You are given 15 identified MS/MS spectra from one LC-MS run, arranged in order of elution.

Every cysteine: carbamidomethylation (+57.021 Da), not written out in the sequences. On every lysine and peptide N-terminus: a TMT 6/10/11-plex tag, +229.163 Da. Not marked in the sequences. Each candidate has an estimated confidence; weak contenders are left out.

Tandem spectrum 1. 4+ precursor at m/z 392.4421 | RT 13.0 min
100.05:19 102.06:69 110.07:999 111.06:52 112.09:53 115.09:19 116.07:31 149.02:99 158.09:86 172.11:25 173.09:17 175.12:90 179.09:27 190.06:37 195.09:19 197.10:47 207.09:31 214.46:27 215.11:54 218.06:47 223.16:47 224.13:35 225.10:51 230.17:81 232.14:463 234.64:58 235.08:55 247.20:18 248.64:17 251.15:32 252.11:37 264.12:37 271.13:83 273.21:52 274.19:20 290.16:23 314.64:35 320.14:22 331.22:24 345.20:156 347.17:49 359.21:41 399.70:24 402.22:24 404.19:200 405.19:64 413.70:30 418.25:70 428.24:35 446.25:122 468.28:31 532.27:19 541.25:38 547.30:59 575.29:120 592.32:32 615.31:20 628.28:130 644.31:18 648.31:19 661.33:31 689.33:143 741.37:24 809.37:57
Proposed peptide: DTENHISHGDGR
Assignment confidence: confident
Precursor mass error: +0.5 ppm; Matched intensity: 78%; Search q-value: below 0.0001
Annotated peaks:
imm H: 110.07
y2: 232.14
y4: 404.19
b1: 345.20
b4: 689.33
y6: 628.28
b2: 446.25
b3: 575.29
y1: 175.12
y1-17: 158.09
y5^2+: 271.13
whole tag: 230.17
a2: 418.25
imm E: 102.06
b5-17^2+: 405.19
a3: 547.30
b5-17: 809.37
y2-17: 215.11
imm R-17: 112.09
int SH: 225.10
y3: 347.17
int SH-28: 197.10
int HI-28: 223.16
y5: 541.25
int NH: 252.11
b2-18: 428.24
y6^2+: 314.64
int HI: 251.15
a4: 661.33
int SH-18: 207.09
b5^2+: 413.70
y7: 741.37
int HG: 195.09

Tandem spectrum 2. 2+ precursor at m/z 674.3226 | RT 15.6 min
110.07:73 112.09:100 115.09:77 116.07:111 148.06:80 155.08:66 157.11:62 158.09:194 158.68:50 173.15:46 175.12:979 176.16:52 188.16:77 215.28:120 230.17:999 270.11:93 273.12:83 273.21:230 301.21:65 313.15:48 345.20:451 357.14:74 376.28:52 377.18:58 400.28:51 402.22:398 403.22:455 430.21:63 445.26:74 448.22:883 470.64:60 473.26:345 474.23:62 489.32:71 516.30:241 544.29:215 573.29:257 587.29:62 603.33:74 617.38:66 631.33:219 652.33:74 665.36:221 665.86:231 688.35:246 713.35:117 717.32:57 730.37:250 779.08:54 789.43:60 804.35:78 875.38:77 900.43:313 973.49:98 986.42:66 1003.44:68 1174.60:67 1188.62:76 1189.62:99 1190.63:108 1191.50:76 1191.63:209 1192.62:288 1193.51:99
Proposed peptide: DQASGPDASDR
Assignment confidence: confident
Precursor mass error: +3.1 ppm; Matched intensity: 57%; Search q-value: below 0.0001
Annotated peaks:
whole tag: 230.17
y1: 175.12
y4: 448.22
b1: 345.20
b2: 473.26
b7: 900.43
b5: 688.35
a3: 516.30
b4: 631.33
b3: 544.29
y1-17: 158.09
imm R-17: 112.09
int GPD: 270.11
y2-17: 273.12
y8: 804.35
y9: 875.38
a4: 603.33
int SGPD: 357.14
a2: 445.26
y10: 1003.44
y10-17: 986.42
int GP: 155.08
y4-18: 430.21
y1-18: 157.11
y3: 377.18
y7: 717.32
int ASGP: 313.15

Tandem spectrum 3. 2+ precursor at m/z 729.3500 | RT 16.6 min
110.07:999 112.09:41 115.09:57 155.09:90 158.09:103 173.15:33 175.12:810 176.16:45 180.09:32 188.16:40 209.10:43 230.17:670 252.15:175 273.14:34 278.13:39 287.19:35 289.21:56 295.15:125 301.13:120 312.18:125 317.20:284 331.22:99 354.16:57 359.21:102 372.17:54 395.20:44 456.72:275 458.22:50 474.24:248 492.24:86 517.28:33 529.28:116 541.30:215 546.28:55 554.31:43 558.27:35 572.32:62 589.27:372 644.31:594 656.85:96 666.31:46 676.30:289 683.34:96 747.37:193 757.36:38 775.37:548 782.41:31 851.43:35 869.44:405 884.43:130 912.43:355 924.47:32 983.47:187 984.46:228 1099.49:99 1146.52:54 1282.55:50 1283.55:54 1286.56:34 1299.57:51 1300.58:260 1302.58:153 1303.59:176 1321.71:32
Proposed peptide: EDDSVHAYHR
Assignment confidence: probable
Precursor mass error: -3.0 ppm; Matched intensity: 71%; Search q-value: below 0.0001
Annotated peaks:
imm H: 110.07
y1: 175.12
whole tag: 230.17
b5: 775.37
y7: 869.44
b3: 589.27
b6: 912.43
b4: 676.30
b6^2+: 456.72
b2: 474.24
y8: 984.46
a5: 747.37
b7: 983.47
a6: 884.43
y2: 312.18
y2-17: 295.15
int YH: 301.13
y1-17: 158.09
b1: 359.21
a1: 331.22
y9: 1099.49
y5: 683.34
b7^2+: 492.24
y4: 546.28
b8: 1146.52
int HAY: 372.17
y3-17: 458.22
y5-17: 666.31
int SVHA: 395.20
int HA: 209.10
imm R-17: 112.09
b5-18: 757.36
y7-18: 851.43
int YH-28: 273.14
y6: 782.41

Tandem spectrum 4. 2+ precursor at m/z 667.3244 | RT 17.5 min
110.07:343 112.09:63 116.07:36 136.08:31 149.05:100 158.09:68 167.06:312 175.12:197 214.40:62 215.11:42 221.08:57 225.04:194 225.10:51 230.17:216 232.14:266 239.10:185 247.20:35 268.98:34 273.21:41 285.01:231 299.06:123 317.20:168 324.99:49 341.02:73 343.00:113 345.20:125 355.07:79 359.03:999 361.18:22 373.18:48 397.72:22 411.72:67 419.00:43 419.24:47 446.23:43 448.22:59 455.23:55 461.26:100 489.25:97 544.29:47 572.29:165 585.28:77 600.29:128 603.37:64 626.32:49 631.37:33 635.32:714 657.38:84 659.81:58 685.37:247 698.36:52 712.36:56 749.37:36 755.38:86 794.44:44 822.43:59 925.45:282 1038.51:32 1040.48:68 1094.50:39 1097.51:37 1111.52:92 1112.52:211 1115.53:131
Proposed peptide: DGSM(ox)LHSEGR
Assignment confidence: confident
Precursor mass error: +3.6 ppm; Matched intensity: 44%; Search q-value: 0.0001
Annotated peaks:
precursor-64^2+: 635.32
imm H: 110.07
y9-64: 925.45
y2: 232.14
b5-64: 685.37
whole tag: 230.17
y1: 175.12
a1: 317.20
b4-64: 572.29
b1: 345.20
a3: 461.26
b3: 489.25
y5: 585.28
y1-17: 158.09
imm R-17: 112.09
y4: 448.22
b6-64: 822.43
y6: 698.36
y2-17: 215.11
b5: 749.37
b8-64: 1038.51
y3: 361.18

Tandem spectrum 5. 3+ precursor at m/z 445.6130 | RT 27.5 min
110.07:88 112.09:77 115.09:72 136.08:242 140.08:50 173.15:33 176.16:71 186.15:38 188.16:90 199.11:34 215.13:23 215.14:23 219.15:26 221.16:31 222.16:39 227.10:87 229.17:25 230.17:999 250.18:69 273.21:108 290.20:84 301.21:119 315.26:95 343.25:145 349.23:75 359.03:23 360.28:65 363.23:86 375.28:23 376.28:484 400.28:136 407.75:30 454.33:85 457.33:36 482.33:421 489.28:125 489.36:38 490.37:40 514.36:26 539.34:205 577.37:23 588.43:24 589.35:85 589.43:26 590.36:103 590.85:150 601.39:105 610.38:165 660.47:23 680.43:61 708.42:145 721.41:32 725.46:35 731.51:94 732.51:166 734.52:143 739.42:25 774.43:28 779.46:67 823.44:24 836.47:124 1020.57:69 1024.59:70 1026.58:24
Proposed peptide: IRPEAYK
Assignment confidence: confident
Precursor mass error: +3.6 ppm; Matched intensity: 55%; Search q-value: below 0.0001
Annotated peaks:
whole tag: 230.17
y1: 376.28
b2-17: 482.33
imm Y: 136.08
y2: 539.34
y3: 610.38
b4-17: 708.42
b1: 343.25
y5: 836.47
a1: 315.26
b4^2+: 363.23
b3-17^2+: 290.20
imm R-17: 112.09
b2^2+: 250.18
b5-17: 779.46
b4: 725.46
y4-18: 721.41
y4: 739.42

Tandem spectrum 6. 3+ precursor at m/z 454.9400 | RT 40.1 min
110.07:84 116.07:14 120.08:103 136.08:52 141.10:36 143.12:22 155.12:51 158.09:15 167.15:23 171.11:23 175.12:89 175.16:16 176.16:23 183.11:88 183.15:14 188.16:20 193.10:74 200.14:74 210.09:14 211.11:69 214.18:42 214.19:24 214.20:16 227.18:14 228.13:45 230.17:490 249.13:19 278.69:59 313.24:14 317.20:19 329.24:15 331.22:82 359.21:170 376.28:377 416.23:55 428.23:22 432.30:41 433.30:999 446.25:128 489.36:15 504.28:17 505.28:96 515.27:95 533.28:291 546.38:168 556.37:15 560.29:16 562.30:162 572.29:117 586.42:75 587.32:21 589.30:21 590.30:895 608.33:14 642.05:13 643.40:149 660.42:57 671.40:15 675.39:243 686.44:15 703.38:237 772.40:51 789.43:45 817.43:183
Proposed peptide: ESSGLNLGK
Assignment confidence: confident
Precursor mass error: +4.5 ppm; Matched intensity: 79%; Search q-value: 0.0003
Annotated peaks:
y2: 433.30
b4: 590.30
whole tag: 230.17
y1: 376.28
b3: 533.28
a5: 675.39
b5: 703.38
b6: 817.43
b1: 359.21
y3: 546.38
a4: 562.30
y4-17: 643.40
b2: 446.25
b4-18: 572.29
a3: 505.28
b3-18: 515.27
a1: 331.22
int LN-28: 200.14
y4: 660.42
a6: 789.43
int LN: 228.13
int GL: 171.11
int GL-28: 143.12
b2-18: 428.23

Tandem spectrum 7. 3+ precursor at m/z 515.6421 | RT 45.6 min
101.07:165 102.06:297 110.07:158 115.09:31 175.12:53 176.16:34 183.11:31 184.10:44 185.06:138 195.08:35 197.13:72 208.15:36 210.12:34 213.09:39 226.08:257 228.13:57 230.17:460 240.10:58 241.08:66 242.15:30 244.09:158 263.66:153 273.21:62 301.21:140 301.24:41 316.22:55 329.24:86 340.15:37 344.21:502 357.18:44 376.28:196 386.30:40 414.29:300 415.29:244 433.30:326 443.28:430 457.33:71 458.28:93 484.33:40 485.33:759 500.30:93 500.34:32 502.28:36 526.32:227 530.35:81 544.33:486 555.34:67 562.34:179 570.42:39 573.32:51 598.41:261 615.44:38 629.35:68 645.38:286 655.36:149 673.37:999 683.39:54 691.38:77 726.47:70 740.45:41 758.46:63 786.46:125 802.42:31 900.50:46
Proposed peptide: ALALQQEEGK
Assignment confidence: confident
Precursor mass error: +4.5 ppm; Matched intensity: 55%; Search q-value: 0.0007
Annotated peaks:
y4-18: 673.37
b3: 485.33
y3-18: 544.33
whole tag: 230.17
y2: 433.30
b2: 414.29
imm E: 102.06
b4: 598.41
y2-18: 415.29
y1: 376.28
y3: 562.34
imm Q: 101.07
b1: 301.21
y4: 691.38
a3: 457.33
b5: 726.47
a1: 273.21
a2: 386.30
a4: 570.42
y5-17: 802.42
int LQ: 242.15

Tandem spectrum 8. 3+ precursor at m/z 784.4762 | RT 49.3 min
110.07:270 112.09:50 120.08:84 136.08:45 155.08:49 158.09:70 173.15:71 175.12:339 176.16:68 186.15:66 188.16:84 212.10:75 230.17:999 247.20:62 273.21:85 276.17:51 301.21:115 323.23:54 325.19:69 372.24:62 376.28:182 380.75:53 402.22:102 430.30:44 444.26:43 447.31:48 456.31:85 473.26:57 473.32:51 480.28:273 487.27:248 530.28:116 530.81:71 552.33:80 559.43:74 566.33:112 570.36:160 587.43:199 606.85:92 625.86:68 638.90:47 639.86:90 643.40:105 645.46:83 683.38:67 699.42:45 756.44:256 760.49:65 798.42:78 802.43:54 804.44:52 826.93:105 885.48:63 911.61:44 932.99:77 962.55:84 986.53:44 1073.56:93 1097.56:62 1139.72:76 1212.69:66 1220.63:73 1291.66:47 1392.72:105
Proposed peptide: KPLNIDHLSDDKLR
Assignment confidence: confident
Precursor mass error: +5.4 ppm; Matched intensity: 45%; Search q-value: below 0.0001
Annotated peaks:
whole tag: 230.17
y1: 175.12
imm H: 110.07
b1: 587.43
b6^2+: 570.36
y8^2+: 606.85
b4^2+: 456.31
y6: 962.55
y3: 645.46
b6: 1139.72
a1: 559.43
y1-17: 158.09
int PLN: 325.19
y8: 1212.69
y4: 760.49
y6-17^2+: 473.26
y3^2+: 323.23
y4^2+: 380.75
imm R-17: 112.09
b7^2+: 638.90
b4: 911.61

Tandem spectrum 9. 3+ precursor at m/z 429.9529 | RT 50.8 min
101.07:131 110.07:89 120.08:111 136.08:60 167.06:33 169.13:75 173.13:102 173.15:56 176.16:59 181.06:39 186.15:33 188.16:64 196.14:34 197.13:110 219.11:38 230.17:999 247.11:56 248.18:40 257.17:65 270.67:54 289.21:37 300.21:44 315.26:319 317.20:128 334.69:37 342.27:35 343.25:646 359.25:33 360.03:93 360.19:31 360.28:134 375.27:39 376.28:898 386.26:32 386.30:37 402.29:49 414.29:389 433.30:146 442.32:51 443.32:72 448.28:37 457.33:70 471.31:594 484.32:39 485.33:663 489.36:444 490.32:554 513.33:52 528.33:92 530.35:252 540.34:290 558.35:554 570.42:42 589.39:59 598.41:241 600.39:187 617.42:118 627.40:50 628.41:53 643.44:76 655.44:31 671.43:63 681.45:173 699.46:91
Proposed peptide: IAALTVGGK
Assignment confidence: confident
Precursor mass error: +3.2 ppm; Matched intensity: 52%; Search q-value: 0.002
Annotated peaks:
whole tag: 230.17
y1: 376.28
b3: 485.33
b1: 343.25
y3: 490.32
b2: 414.29
a1: 315.26
b4: 598.41
b5-18: 681.45
y2: 433.30
b5: 699.46
a3: 457.33
y4: 589.39
a4: 570.42
a2: 386.30
y1-17: 359.25

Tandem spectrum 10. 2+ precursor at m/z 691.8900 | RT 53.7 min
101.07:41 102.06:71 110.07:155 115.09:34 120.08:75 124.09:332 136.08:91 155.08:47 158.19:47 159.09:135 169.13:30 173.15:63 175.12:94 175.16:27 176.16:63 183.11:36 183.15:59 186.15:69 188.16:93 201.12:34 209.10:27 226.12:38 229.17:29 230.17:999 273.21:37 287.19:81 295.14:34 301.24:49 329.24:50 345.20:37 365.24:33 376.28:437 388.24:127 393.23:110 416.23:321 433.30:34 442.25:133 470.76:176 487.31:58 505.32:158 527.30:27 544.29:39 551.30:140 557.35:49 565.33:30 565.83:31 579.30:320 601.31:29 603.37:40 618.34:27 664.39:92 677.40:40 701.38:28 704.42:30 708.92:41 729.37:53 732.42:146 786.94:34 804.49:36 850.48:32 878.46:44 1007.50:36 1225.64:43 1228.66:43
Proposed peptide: GEYIWEK
Assignment confidence: probable
Precursor mass error: +0.5 ppm; Matched intensity: 51%; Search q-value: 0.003
Annotated peaks:
whole tag: 230.17
y1: 376.28
b2: 416.23
b3: 579.30
y2: 505.32
a3: 551.30
imm W: 159.09
a2: 388.24
imm Y: 136.08
b1: 287.19
imm E: 102.06
y2-18: 487.31
b5: 878.46
y4: 804.49
b6: 1007.50

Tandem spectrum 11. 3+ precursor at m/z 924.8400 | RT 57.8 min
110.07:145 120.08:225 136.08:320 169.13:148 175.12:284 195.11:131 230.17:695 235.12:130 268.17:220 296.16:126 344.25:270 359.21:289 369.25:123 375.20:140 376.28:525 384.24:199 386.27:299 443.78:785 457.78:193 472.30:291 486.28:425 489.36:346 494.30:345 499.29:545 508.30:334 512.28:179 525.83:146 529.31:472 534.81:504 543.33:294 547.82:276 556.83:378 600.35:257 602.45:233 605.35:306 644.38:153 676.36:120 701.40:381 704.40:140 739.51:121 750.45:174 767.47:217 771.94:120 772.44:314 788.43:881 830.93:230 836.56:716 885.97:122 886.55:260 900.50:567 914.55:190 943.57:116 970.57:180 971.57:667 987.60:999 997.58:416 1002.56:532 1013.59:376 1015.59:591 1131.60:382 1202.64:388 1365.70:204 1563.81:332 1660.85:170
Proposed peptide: RPLGNFTPPPTYAETLSTAPVASR
Assignment confidence: confident
Precursor mass error: +6.2 ppm; Matched intensity: 58%; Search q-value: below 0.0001
Annotated peaks:
a7: 987.60
y8: 788.43
whole tag: 230.17
b7: 1015.59
b7-18^2+: 499.29
y10: 1002.56
y5: 529.31
b7-18: 997.58
y12: 1202.64
y11: 1131.60
y7: 701.40
b8^2+: 556.83
b7^2+: 508.30
y15: 1563.81
imm Y: 136.08
b9^2+: 605.35
b1: 386.27
y1: 175.12
b8-18^2+: 547.82
a6: 886.55
y6: 600.35
y16^2+: 830.93
imm F: 120.08
int PLG: 268.17
b5: 767.47
y13: 1365.70
b5^2+: 384.24
b6^2+: 457.78
b6: 914.55
y5-17: 512.28
b5-17: 750.45
y16: 1660.85
b11^2+: 704.40
int PP: 195.11
int TPP: 296.16
b14^2+: 885.97

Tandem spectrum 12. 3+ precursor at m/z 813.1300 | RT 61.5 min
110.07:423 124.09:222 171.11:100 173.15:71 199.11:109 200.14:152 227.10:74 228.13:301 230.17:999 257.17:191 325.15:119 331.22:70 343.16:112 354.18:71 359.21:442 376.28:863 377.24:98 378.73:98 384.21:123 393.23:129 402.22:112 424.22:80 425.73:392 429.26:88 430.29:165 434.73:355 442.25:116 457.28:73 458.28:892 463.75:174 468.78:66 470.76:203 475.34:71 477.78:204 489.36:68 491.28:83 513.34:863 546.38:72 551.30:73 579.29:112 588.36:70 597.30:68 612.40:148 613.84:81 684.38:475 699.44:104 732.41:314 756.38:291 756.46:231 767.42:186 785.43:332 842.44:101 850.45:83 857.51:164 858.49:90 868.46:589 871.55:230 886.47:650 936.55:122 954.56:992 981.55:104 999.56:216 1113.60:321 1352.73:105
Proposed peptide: EVPETTINLGSIPTGSVHK
Assignment confidence: confident
Precursor mass error: +2.1 ppm; Matched intensity: 73%; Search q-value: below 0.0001
Annotated peaks:
whole tag: 230.17
y7: 954.56
b2: 458.28
y1: 376.28
y2: 513.34
b6: 886.47
b6-18: 868.46
b4: 684.38
b1: 359.21
imm H: 110.07
b5: 785.43
b8: 1113.60
int IN: 228.13
y5: 756.46
b7: 999.56
y7^2+: 477.78
y2^2+: 257.17
b5-18: 767.42
a2: 430.29
y6: 857.51
int IN-28: 200.14
y3: 612.40
y7-18: 936.55
int PTGSVH: 579.29
int PTGS: 343.16
int PT: 199.11
b11-18: 1352.73
b7-18: 981.55
y4: 699.44
int LG: 171.11
y5^2+: 378.73
y6^2+: 429.26
int PE: 227.10
a1: 331.22
y7-18^2+: 468.78

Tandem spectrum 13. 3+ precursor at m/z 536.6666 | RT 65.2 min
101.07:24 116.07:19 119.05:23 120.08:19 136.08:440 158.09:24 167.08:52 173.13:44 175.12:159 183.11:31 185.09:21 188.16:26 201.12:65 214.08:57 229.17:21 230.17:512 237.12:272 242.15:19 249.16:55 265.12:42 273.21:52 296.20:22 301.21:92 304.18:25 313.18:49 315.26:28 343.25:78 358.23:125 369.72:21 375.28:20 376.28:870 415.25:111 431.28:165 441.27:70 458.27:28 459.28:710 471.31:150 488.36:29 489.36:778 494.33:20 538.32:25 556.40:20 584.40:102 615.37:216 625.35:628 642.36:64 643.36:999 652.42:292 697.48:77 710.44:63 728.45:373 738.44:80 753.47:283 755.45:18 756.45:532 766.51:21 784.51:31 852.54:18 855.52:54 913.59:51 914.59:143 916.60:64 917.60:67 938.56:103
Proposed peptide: AGTPSLVTYLK
Assignment confidence: confident
Precursor mass error: +5.0 ppm; Matched intensity: 82%; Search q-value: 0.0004
Annotated peaks:
b5: 643.36
y1: 376.28
y2: 489.36
b3: 459.28
b5-18: 625.35
b6: 756.45
whole tag: 230.17
imm Y: 136.08
a6: 728.45
y3: 652.42
y4: 753.47
int TY-28: 237.12
a5: 615.37
a3: 431.28
b2: 358.23
b8-18: 938.56
b1: 301.21
b6-18: 738.44
b3-18: 441.27
int SL: 201.12
b7: 855.52
a1: 273.21
int PS-18: 167.08
int SL-28: 173.13
int TY: 265.12
int SL-18: 183.11
b4-18: 538.32
int PS: 185.09
y5: 852.54

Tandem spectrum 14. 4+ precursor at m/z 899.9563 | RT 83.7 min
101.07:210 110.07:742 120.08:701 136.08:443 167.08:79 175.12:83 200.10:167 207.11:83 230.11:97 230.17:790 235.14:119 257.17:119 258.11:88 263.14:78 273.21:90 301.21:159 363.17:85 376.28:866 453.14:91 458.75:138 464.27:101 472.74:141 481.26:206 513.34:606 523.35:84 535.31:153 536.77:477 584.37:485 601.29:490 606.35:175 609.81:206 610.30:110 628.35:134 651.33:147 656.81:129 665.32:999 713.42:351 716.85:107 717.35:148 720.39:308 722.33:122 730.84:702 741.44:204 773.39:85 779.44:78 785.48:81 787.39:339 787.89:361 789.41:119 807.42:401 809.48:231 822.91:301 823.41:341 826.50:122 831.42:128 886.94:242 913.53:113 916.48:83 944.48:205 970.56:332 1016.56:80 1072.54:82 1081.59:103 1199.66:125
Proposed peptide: AYAANSHQEQMLAQYVESFTQGSIEAHK
Assignment confidence: confident
Precursor mass error: +5.3 ppm; Matched intensity: 85%; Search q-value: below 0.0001
Annotated peaks:
b10^2+: 665.32
y1: 376.28
whole tag: 230.17
imm H: 110.07
b11^2+: 730.84
imm F: 120.08
y2: 513.34
b9^2+: 601.29
y3: 584.37
b8^2+: 536.77
imm Y: 136.08
b6: 807.42
b12^2+ iso1: 787.89
y4: 713.42
b13^2+ iso1: 823.41
b12^2+: 787.39
y7: 970.56
b5: 720.39
b13^2+: 822.91
b14^2+: 886.94
imm Q: 101.07
b7: 944.48
b4: 606.35
int AQ: 200.10
b1: 301.21
b3: 535.31
b7^2+: 472.74
b10-17^2+: 656.81
y9: 1199.66
y5: 826.50
b11-17^2+: 722.33
int YV-28: 235.14
y2^2+: 257.17
b6-18: 789.41
y6: 913.53
y8-17: 1081.59
b2: 464.27
int TQ: 230.11
a1: 273.21
int QE: 258.11
int AQY: 363.17
y12-17^2+: 773.39
a7: 916.48
b8: 1072.54
int YV: 263.14

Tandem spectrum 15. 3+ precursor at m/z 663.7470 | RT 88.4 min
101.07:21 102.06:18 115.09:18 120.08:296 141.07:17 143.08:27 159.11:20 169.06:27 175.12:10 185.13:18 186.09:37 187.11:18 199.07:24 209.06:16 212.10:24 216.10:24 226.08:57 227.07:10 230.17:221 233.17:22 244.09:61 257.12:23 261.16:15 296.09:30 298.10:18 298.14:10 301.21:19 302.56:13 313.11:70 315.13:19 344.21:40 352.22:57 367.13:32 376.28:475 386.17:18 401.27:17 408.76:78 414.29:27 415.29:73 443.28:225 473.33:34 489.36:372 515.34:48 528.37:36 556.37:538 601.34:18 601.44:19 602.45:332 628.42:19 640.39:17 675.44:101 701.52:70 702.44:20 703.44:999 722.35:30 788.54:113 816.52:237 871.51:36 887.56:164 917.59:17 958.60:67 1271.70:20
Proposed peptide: GGVLFIAANESVLLK
Assignment confidence: confident
Precursor mass error: +5.8 ppm; Matched intensity: 86%; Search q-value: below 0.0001
Annotated peaks:
b5: 703.44
b4: 556.37
y1: 376.28
y2: 489.36
y3: 602.45
imm F: 120.08
b6: 816.52
b3: 443.28
whole tag: 230.17
b7: 887.56
y5: 788.54
a5: 675.44
a3: 415.29
y4: 701.52
b8: 958.60
int NE: 244.09
int NE-18: 226.08
b2: 344.21
int AN: 186.09
a4: 528.37
int AA: 143.08
int NE-28: 216.10
int AAN: 257.12
int LF-28: 233.17
b11-17: 1271.70
int SV-28: 159.11
int ANE: 315.13
imm E: 102.06
int SV: 187.11
int IA: 185.13
int AA-28: 115.09
int AANE: 386.17
y6: 917.59
int LF: 261.16

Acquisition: Organism(s): Mus musculus. Sample details: material: skeletal muscle. Enzyme used for proteolysis: trypsin. MS/MS acquired on Q Exactive HF.